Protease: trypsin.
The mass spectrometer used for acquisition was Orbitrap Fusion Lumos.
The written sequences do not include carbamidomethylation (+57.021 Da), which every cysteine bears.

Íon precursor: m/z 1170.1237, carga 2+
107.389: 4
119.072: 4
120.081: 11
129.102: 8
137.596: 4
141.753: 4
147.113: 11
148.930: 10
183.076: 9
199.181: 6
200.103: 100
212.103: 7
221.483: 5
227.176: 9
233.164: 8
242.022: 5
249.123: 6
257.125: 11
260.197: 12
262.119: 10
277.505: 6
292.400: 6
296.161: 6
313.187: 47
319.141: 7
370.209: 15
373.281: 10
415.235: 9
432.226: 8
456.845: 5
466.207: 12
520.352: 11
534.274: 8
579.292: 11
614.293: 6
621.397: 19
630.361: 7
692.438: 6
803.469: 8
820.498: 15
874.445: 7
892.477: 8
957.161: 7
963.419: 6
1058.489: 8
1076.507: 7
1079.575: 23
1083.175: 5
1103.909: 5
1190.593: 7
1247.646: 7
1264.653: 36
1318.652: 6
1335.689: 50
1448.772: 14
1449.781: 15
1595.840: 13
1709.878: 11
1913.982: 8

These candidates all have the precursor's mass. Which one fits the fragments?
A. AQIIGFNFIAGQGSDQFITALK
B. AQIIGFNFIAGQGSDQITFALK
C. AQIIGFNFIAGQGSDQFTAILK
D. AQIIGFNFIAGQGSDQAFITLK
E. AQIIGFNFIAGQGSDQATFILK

Candidate E.

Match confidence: 99%
Fragment assignments:
  147.113 y1
  260.197 y2
  373.281 y3
  520.352 y4
  621.397 y5
  692.438 y6
  820.498 y7
  1079.575 y10
  1264.653 y12
  1335.689 y13
  1448.772 y14
  1595.840 y15
  1709.878 y16
  1913.982 y18
  200.103 b2
  313.187 b3
  630.361 b6
  129.102 y1-H2O
  803.469 y7-NH3
  1318.652 y13-NH3
  183.076 b2-NH3
  296.161 b3-NH3
  874.445 b8-NH3
  199.181 int(II-CO)
  227.176 int(II)
  249.123 int(TF)
  257.125 int(AGQ)
  262.119 int(FN)
  319.141 int(GFN)
  370.209 int(IAGQ)
  432.226 int(IGFN)
  466.207 int(GFNF)
  120.081 immonium F
  1449.781 y14 iso1